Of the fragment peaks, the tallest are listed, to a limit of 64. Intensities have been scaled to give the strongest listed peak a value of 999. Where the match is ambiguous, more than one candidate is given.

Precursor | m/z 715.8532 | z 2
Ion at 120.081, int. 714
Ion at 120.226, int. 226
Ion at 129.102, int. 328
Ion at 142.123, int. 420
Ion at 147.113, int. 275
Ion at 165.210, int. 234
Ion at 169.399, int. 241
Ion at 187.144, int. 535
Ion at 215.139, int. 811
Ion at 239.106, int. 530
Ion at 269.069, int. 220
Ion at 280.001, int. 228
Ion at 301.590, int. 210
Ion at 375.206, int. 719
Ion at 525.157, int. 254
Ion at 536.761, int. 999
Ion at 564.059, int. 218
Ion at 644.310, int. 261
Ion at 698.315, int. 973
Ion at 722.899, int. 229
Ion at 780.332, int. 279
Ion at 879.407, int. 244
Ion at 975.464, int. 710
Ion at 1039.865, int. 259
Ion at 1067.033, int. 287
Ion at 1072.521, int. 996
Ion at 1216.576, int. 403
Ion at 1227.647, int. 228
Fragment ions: 147.113 = y1 +K; 375.206 = y3 +PM; 644.310 = y6 +GPD; 975.464 = y9 +PFS; 1072.521 = y10 +P; 536.761 = y10++; 1216.576 = y12 +GS; 215.139 = b2 +LT; 129.102 = y1-H2O; 187.144 = a2; 120.081 = imm(F)
Candidates: {"LTGSPPFSGPDPMK": 0.90}
Modified residues: none
Molecular formula: C64H99N15O20S
Matched intensity: 56%
Protein match: cGMP-dependent protein kinase 1 (PRKG1, Q13976)
Termini: one end was not made by the enzyme
Residues the ladder does not order: L1-T2, G3-S4, P6-S8, G9-D11, P12-M13

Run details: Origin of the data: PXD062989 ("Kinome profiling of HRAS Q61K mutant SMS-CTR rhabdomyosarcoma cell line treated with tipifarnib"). Sample origin: Homo sapiens. Protease used: trypsin. Instrument = Q Exactive HF; fragmentation = HCD.